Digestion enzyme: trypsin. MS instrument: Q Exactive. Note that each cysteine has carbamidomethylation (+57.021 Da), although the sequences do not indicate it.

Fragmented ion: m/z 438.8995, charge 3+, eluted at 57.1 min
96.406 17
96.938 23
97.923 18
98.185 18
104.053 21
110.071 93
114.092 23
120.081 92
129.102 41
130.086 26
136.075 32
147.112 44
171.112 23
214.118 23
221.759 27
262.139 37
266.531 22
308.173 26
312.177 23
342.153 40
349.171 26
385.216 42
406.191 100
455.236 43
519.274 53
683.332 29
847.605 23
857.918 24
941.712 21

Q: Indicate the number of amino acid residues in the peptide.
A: 12 residues in total.

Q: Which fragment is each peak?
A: 104.053 = immonium M, 110.071 = immonium H, 120.081 = immonium F, 129.102 = y1-H2O, 130.086 = y1-NH3, 147.112 = y1, 171.112 = int(LG), 262.139 = y2, 308.173 = y6-NH3++, 342.153 = b3, 349.171 = y3, 406.191 = y4, 455.236 = b4, 519.274 = y5, 683.332 = b6

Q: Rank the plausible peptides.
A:
  FGHLPMILGSDK: secure, 99%

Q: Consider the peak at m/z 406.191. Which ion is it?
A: m/z 406.191: y4, the last 4 residues (GSDK), charge 1+.

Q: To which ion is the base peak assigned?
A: At m/z 406.191: y4, corresponding to the last 4 residues (GSDK), charge 1+.

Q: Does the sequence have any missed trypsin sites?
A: No missed cleavages.

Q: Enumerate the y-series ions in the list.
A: y1, y2, y3, y4 and y5.